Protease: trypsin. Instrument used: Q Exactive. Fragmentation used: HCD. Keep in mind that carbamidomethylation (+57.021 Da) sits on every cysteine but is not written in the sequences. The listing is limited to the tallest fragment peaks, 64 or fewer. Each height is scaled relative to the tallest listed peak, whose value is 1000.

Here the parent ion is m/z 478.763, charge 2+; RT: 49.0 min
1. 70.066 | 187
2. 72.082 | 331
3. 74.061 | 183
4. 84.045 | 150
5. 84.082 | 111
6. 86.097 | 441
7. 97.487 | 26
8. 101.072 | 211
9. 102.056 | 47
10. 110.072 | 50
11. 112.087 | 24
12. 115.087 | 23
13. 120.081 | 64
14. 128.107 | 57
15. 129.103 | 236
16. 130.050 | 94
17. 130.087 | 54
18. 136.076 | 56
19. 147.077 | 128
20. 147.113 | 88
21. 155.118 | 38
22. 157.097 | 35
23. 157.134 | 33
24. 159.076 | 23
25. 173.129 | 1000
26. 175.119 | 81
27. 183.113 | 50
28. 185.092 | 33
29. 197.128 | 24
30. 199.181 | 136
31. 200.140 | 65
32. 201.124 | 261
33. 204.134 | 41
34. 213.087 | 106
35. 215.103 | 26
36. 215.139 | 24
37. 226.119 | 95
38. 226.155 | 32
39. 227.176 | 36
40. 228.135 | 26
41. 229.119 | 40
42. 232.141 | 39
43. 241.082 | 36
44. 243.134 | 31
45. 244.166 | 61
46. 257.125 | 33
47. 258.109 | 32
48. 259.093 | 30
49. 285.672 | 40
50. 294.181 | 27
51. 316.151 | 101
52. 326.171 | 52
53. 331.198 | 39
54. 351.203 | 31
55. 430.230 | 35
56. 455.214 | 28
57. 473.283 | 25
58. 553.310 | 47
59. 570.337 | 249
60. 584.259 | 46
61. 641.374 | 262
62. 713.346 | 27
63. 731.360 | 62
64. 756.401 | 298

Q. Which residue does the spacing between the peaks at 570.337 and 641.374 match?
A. The spacing of 71.037 matches alanine (A), whose residue mass is 71.037.

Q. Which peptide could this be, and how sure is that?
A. TVDAPQLGR (secure, 99%)

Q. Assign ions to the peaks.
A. 175.119 is y(1); 232.141 is y(2); 473.283 is y(4); 570.337 is y(5); 285.672 is y(5)(2+); 641.374 is y(6); 756.401 is y(7); 201.124 is b(2); 316.151 is b(3); 553.310 is y(5)-17; 183.113 is b(2)-18; 74.061 is a(1); 173.129 is a(2); 215.103 is internal-VD; 226.119 is internal-PQ; 70.066 is Imm-P; 72.082 is Imm-V; 84.045 is Imm-Q-17; 86.097 is Imm-L/I; 101.072 is Imm-Q; 112.087 is Imm-R-17

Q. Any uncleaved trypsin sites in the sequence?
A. Missed cleavages: none.

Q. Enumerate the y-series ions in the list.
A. y1, y2, y4, y5, y6 and y7.